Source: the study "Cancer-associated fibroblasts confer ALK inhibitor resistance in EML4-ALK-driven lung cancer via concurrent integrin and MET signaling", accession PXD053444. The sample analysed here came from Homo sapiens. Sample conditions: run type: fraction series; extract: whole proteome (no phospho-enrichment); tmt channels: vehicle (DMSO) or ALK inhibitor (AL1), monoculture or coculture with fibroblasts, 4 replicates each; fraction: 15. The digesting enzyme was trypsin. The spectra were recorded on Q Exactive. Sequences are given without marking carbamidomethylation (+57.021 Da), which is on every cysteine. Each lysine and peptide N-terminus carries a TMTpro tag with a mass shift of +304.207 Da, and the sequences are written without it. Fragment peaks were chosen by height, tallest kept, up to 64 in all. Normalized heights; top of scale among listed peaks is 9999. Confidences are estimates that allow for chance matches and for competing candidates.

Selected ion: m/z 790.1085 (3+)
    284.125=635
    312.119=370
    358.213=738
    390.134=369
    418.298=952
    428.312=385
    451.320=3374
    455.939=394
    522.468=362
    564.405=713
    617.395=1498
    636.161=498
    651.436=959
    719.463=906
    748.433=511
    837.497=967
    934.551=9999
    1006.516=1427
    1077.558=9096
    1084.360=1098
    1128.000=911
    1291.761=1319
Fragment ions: 451.320 y1, 564.405 y2, 651.436 y3, 837.497 y5, 934.551 y6, 1291.761 y9, 418.298 b1, 617.395 b3, 748.433 b4, 1006.516 b6, 1077.558 b7, 284.125 PGE internal, 358.213 PLF internal, 390.134 MEE internal
Leading candidate: LAQMEEAPLFPGESIK
Posterior probability: 0.99
Other contenders: n/a
Modified residues: only the fixed ones
Elemental formula: C95[13C]14H176N20[15N]4O31S
Precursor error: +1.3 ppm
Bond coverage: 10 of 15
From protein: Phosphatidylinositol-3-phosphate phosphatase MTMR1 (MTMR1, Q13613)
Residues the ladder does not order: A2-Q3, P8-F10, G12-E13